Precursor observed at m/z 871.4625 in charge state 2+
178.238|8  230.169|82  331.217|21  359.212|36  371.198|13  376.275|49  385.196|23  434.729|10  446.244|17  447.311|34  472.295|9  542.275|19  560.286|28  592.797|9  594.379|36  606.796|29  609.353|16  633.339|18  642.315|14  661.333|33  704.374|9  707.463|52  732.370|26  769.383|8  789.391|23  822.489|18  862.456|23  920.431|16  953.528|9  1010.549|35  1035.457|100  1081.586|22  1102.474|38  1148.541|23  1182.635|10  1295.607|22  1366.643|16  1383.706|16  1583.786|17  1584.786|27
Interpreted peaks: cleaved tag = 230.169, a1 = 331.217, b1 = 359.212, y1 = 376.275, b2 = 446.244, y2 = 447.311, b3-H2O = 542.275, b3 = 560.286, y3 = 594.379, a4 = 633.339, b4 = 661.333, a5 = 704.374, y4 = 707.463, b5 = 732.370, b6 = 789.391, y5 = 822.489, p-H2O²⁺ = 862.456, b7 = 920.431, y6 = 953.528, y7 = 1010.549, b8 = 1035.457, y8 = 1081.586, b9 = 1148.541, y9 = 1182.635, b10 = 1295.607, b11 = 1366.643, y11 = 1383.706
Leading candidate: (+229.16)-ESNTAGMDIFAK(+229.16)
Match probability: 0.99
Error: -1.0 ppm
Share of listed intensity explained: 78%
Backbone bonds with an ion: 11 of 11
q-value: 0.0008
Species: Felis catus
Order not fixed by the main ion series: none

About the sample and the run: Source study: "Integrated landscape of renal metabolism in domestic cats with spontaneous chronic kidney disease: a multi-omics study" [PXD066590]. The sample under study is from Felis catus. Experimental condition: material: kidney cortex. Digestion was done with trypsin. The measurements were made on Orbitrap Fusion Lumos.